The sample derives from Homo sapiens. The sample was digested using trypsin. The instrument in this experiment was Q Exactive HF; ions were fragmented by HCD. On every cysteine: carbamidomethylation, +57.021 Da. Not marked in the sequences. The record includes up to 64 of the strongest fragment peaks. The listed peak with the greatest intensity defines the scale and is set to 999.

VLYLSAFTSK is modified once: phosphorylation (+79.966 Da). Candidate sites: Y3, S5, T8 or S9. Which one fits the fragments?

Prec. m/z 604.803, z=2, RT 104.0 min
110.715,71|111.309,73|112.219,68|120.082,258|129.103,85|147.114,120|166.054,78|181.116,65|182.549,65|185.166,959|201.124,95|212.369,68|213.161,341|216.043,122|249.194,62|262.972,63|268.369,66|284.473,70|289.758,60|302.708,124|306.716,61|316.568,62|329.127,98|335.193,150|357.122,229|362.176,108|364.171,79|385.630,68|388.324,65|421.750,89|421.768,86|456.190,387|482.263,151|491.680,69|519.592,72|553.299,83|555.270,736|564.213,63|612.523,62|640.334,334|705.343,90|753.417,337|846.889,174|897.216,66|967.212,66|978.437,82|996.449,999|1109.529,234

b3 at 456.190, y6 at 640.334 and y7 at 753.417 can be matched with the modification on Y3, but not with it on S5. Y3 accounts for b3 at 456.190, y6 at 640.334 and y7 at 753.417, which T8 cannot do. The observation of b3 at 456.190, y6 at 640.334 and y7 at 753.417 is consistent with Y3 and inconsistent with S9. The site of modification is Y3; the peptide is VLY(+79.97)LSAFTSK.

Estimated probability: 99%
Peak identities:
y1 147.114
y3 335.193
y4 482.263
y5 553.299
y6 640.334
y7 753.417
y8 996.449
y9 1109.529
y9^2+ 555.270
b2 213.161
b3 456.190
y1-H2O 129.103
y8-H2O 978.437
a2 185.166
int(LS) 201.124
int(LY(+79.97)-CO) 329.127
int(LY(+79.97)) 357.122
imm F 120.082
imm Y(ph) 216.043